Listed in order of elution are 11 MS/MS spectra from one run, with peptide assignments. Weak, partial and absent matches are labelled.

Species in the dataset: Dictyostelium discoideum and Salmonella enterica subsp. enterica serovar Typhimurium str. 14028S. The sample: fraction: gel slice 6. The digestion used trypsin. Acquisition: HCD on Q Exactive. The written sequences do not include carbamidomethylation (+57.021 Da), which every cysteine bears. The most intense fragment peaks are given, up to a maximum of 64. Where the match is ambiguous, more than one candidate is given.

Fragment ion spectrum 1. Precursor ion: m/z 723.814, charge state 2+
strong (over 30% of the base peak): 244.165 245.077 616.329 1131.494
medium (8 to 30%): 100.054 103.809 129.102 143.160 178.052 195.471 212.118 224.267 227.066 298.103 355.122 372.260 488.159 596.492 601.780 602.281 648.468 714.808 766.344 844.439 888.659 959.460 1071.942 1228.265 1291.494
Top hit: EDAGDDEVDEKPK
Estimated probability: 98%
Other possibilities: none in contention
Formula: C58H91N15O28
Annotated peaks:
129.102	y1-H2O
227.066	b2-H2O
244.165	y2
245.077	b2
298.103	b3-H2O
355.122	b4-H2O
372.260	y3
488.159	b5
601.780	y11^2+
602.281	y11^2+ isotope
616.329	y5
714.808	prec-H2O^2+
844.439	y7
959.460	y8

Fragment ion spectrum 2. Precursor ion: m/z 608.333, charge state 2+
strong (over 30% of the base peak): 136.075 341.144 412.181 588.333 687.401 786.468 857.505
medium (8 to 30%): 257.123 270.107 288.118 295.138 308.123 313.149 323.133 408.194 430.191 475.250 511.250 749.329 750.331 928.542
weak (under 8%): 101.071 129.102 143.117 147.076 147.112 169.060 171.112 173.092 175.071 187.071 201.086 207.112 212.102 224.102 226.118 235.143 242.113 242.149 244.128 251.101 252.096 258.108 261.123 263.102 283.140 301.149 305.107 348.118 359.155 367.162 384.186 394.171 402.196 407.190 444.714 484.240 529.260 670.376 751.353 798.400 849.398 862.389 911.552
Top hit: TGEAGIVLEQAK
Estimated probability: 65%
Other possibilities: TGAEGIVLEQAK (prob. 10%)
Annotated peaks (best match):
101.071	immonium Q
129.102	y1-H2O
143.117	int GI-CO
147.112	y1
169.060	int GE-H2O
171.112	int GI
173.092	int EA-CO
187.071	int GE
201.086	int EA
242.149	int AGI
258.108	int EQ
270.107	b3-H2O
288.118	b3
341.144	b4-H2O
359.155	b4
475.250	y4
511.250	b6-H2O
529.260	b6
588.333	y5
670.376	y6-NH3
687.401	y6
857.505	y8
928.542	y9

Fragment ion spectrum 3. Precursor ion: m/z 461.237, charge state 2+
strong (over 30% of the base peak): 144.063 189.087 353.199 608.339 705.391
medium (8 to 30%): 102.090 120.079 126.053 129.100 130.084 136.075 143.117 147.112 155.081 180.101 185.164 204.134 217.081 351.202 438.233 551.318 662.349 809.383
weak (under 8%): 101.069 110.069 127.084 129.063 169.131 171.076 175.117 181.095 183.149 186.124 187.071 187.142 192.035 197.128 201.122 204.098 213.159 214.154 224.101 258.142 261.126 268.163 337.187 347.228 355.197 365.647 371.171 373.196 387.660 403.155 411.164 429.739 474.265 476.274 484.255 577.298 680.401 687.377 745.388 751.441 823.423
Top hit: DTPGLSFGK
Estimated probability: 99%
Other possibilities: none in contention
Formula: C41H64N10O14
Annotated peaks:
120.079	immonium F
129.100	y1-H2O
130.084	y1-NH3
147.112	y1
155.081	int PG
186.124	y2-H2O
189.087	a2
201.122	int LS
204.134	y2
217.081	b2
258.142	int GLS
268.163	int PGL
351.202	y3
353.199	y7^2+
355.197	int PGLS
438.233	y4
551.318	y5
608.339	y6
687.377	y7-H2O
705.391	y7

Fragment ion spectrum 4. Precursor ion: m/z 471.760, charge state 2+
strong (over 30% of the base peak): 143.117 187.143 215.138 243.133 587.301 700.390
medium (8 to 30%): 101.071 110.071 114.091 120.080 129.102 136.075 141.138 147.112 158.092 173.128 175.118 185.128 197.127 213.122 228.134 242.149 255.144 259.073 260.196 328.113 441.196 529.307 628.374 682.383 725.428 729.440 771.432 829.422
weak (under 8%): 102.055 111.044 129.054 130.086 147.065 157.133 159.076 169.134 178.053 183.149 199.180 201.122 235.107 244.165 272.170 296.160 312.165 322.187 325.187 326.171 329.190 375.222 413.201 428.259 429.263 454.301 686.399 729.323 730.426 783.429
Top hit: LELPDDLK
Estimated probability: 95%
Other possibilities: none in contention
Formula: C42H71N9O15
Annotated peaks:
102.055	immonium E
129.102	y1-H2O
130.086	y1-NH3
147.112	y1
215.138	a2
243.133	b2
260.196	y2
326.171	int LPD
328.113	int PDD
375.222	y3
441.196	int LPDD
587.301	y5
700.390	y6
829.422	y7

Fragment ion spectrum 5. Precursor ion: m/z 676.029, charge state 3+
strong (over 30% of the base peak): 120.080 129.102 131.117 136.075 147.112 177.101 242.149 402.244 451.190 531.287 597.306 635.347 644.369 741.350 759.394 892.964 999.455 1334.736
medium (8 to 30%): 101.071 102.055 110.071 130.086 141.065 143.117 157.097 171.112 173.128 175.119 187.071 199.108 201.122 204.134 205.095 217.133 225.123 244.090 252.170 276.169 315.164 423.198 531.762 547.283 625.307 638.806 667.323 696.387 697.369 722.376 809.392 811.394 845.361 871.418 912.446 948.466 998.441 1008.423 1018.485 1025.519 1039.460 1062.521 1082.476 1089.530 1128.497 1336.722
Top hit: IQPSEHPVLLTDVPNNPR
Estimated probability: 90%
Other possibilities: none in contention
Formula: C89H144N26O28
Annotated peaks:
101.071	immonium Q
102.055	immonium E
110.071	immonium H
175.119	y1
225.123	b2-NH3
242.149	b2
423.198	int PNNP
451.190	int PSEH
597.306	y5
696.387	y6
811.394	y7
871.418	b8-NH3
892.964	y16^2+
912.446	y8
948.466	y17-NH3^2+
1025.519	y9
1334.736	y12

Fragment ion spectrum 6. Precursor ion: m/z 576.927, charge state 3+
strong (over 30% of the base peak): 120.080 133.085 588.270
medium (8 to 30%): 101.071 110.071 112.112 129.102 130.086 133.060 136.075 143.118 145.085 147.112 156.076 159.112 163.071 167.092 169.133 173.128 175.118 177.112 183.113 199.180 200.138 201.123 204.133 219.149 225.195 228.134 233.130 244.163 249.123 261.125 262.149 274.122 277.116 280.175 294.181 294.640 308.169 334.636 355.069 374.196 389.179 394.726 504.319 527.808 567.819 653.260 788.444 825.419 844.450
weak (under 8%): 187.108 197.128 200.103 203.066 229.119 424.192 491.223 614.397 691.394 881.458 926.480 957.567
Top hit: M(ox)LYNDFLNNPNDSR
Estimated probability: 85%
Other possibilities: none in contention
Formula: C73H109N21O26S
Annotated peaks:
120.080	immonium F
136.075	immonium Y
175.118	y1
197.128	b2-CH4SO
233.130	a2
261.125	b2
262.149	y2
294.640	y5^2+
424.192	b3
491.223	y4
588.270	y5
653.260	b5

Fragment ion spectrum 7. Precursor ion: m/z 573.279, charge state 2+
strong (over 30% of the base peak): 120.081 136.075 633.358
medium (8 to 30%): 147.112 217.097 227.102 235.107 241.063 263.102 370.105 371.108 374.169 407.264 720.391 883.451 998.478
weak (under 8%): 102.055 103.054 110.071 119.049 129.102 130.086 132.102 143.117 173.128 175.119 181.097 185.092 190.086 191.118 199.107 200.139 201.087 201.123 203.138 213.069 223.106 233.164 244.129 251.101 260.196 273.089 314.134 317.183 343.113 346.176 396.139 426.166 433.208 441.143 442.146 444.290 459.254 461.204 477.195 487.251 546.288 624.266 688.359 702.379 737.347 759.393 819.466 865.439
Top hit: FDYSPEFLK
Estimated probability: 99%
Other possibilities: none in contention
Formula: C56H76N10O16
Annotated peaks:
102.055	immonium E
120.081	immonium F
129.102	y1-H2O
130.086	y1-NH3
136.075	immonium Y
147.112	y1
185.092	int SP
199.107	int PE-CO
223.106	int YS-CO
227.102	int PE
235.107	a2
251.101	int YS
260.196	y2
263.102	b2
314.134	int SPE
317.183	y5^2+
374.169	int PEF
407.264	y3
426.166	b3
461.204	int SPEF
477.195	int YSPE
487.251	int PEFL
633.358	y5
702.379	y6-H2O
720.391	y6
865.439	y7-H2O
883.451	y7
998.478	y8

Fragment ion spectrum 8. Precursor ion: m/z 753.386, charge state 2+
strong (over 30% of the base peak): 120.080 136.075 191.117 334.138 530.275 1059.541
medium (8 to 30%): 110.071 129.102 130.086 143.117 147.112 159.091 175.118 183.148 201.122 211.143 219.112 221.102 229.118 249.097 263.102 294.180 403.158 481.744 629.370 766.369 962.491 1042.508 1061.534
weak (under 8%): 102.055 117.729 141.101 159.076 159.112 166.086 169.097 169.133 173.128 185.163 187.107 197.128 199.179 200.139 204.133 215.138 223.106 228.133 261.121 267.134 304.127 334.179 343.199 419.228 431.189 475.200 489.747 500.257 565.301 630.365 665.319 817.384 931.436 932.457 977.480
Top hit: AFDLPPVNEQTFK
Estimated probability: 90%
Other possibilities: none in contention
Formula: C70H104N16O21
Annotated peaks:
102.055	immonium E
120.080	immonium F
129.102	y1-H2O
130.086	y1-NH3
147.112	y1
169.133	int PV-CO
183.148	int LP-CO
191.117	a2
197.128	int PV
201.122	int DL-CO
211.143	int LP
219.112	b2
229.118	int DL
263.102	int FD
294.180	y2
334.138	b3
481.744	y8^2+
530.275	y9^2+
665.319	int PPVNEQ
766.369	y6
962.491	y8
1042.508	y9-NH3
1059.541	y9

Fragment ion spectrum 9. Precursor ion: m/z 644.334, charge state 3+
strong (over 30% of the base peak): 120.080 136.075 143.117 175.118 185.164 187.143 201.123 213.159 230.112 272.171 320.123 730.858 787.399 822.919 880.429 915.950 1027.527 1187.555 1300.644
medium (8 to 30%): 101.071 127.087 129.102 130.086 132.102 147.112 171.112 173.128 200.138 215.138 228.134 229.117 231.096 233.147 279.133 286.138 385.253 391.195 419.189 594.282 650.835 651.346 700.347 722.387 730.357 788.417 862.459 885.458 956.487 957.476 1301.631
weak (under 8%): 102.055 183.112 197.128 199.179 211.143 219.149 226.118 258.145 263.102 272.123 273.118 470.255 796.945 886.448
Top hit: IVGDFVLCAAYAHELPR
Estimated probability: 99%
Other possibilities: none in contention
Formula: C88H135N23O24S
Annotated peaks:
102.055	immonium E
120.080	immonium F
136.075	immonium Y
175.118	y1
185.164	a2
211.143	int LP
213.159	b2
263.102	int DF
272.123	int VGD
272.171	y2
320.123	int GDF
385.253	y3
419.189	int VGDF
594.282	y10^2+
650.835	y11^2+
651.346	y5
700.347	b13-H2O^2+
722.387	y6
885.458	y7
886.448	b8-H2O
956.487	y8
957.476	b9-H2O
1027.527	y9
1187.555	y10
1300.644	y11

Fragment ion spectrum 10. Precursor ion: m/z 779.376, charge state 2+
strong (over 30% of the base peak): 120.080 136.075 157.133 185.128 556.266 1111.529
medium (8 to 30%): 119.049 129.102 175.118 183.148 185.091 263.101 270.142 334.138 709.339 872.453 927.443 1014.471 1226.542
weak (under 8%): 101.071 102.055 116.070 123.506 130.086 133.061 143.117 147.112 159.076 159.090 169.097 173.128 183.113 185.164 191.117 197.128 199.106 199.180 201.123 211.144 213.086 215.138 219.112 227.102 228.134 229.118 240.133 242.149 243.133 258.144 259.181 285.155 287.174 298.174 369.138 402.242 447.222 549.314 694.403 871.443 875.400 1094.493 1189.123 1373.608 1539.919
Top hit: LAFDPSFACFINR
Estimated probability: 95%
Other possibilities: none in contention
Formula: C72H104N18O19S
Annotated peaks:
120.080	immonium F
157.133	a2
175.118	y1
185.091	int PS
185.128	b2
191.117	int AF-CO
213.086	int DP
219.112	int AF
228.134	int IN
263.101	int FD
334.138	int AFD
402.242	y3
447.222	b4
549.314	y4
556.266	y9^2+
709.339	y5
927.443	y7
1014.471	y8
1094.493	y9-NH3
1111.529	y9
1226.542	y10
1373.608	y11

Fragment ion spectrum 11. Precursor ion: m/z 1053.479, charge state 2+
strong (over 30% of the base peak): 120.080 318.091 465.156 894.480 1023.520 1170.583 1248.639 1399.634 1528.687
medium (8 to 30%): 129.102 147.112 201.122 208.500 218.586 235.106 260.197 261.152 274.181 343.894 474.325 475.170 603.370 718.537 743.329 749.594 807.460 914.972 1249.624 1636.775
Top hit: FSDDLENDFESGFETLLK
Estimated probability: 99%
Other possibilities: none in contention
Formula: C94H136N20O35
Annotated peaks:
120.080	immonium F
129.102	y1-H2O
147.112	y1
235.106	b2
260.197	y2
318.091	int SDD
465.156	b4
474.325	y4
603.370	y5
807.460	y7
894.480	y8
1023.520	y9
1170.583	y10
1528.687	y13